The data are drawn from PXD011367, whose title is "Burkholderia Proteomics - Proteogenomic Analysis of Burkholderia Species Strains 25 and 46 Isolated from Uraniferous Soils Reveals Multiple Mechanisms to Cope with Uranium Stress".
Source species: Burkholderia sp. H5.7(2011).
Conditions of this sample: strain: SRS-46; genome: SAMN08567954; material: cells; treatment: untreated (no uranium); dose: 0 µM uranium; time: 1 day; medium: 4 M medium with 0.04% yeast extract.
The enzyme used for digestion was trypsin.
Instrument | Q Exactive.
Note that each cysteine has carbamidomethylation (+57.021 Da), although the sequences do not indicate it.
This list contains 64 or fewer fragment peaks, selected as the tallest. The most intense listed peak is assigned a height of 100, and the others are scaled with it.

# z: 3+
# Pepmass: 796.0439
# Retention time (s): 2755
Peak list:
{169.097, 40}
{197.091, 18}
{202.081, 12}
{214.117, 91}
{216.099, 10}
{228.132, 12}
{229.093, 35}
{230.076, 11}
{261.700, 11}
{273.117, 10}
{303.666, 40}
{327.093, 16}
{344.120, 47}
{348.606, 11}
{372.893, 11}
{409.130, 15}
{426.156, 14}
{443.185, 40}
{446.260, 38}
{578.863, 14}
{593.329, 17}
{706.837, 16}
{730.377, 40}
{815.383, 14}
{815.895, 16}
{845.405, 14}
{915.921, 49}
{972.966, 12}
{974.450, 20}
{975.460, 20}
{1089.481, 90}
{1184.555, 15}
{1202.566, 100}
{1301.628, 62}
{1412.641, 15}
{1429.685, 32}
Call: VNNDLSNAEQVLDEDHFGLEK [confident, 99%]
Modifications: none
Formula: C101H156N28O39
Mass error: +0.6 ppm
Cleavages seen: 13 of 20
Stretches of unproven order: V1-N2, N3-D4, S6-N7, A8-E9, G18-K21
Fragment annotation:
- b2-NH3, 197.091
- int(SN), 202.081
- b2, 214.117
- int(QV), 228.132
- int(NN), 229.093
- int(ND), 230.076
- int(SNA), 273.117
- int(NND), 344.120
- b4-NH3, 426.156
- b4, 443.185
- y4, 446.260
- y5, 593.329
- y12-NH3²⁺, 706.837
- y6, 730.377
- y14²⁺, 815.383
- y7, 845.405
- y16²⁺, 915.921
- y8, 974.450
- y8 M+1, 975.460
- y9, 1089.481
- b11, 1184.555
- y10, 1202.566
- y11, 1301.628
- b13, 1412.641
- y12, 1429.685